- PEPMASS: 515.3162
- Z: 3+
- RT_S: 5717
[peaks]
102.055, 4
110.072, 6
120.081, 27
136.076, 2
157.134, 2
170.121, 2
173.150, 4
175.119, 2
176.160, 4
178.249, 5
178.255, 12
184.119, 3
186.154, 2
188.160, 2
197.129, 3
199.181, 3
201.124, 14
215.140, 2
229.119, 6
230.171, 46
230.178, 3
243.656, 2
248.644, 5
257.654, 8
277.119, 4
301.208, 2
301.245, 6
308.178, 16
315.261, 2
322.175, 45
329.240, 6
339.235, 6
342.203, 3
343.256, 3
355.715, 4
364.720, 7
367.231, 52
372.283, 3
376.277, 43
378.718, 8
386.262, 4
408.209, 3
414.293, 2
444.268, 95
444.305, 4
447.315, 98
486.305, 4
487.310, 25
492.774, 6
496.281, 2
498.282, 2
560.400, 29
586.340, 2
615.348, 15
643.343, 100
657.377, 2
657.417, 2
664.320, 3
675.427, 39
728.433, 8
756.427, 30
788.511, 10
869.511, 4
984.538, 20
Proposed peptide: [+229.1629]-HFEILDIAK[+229.1629]
Confidence in the match: 0.99
Formula: C67[13C]8H120N14[15N]2O18 | Intensity explained: 72% | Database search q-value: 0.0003 | Protein: Phosphoribulokinase/uridine kinase (Dhaf_3054, B8G016) | Protein positions: 438-446 | Species: Desulfitobacterium hafniense | Neutral mass: 1542.927 Da | Residues whose order the peaks leave open: none
Peaks accounted for:
ion	m/z
b3	643.343
y2	447.315
b1	367.231
cleaved tag	230.171
b3^2+	322.175
y1	376.277
y4	675.427
b4	756.427
y3	560.400
imm. F	120.081
b6	984.538
a3	615.348
int(LD-CO)	201.124
y5	788.511
b4^2+	378.718
b2^2+	257.654
a4	728.433
int(LD)	229.119
a1	339.235
imm. H	110.072
b6^2+	492.774
a2	486.305
imm. E	102.055
b5	869.511
int(FE)	277.119
int(ILD)	342.203
b1^2+	184.119
y4-H2O	657.417

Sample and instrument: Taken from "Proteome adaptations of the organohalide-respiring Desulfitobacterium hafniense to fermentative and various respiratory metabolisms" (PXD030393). Sample species: Desulfitobacterium hafniense DCB-2. Sample details: strain: DCB-2; material: cells; extract: OFF-Gel peptide fraction; fraction: 05. Enzyme used for proteolysis: trypsin. Note that the data were acquired on Orbitrap Fusion Lumos with HCD fragmentation.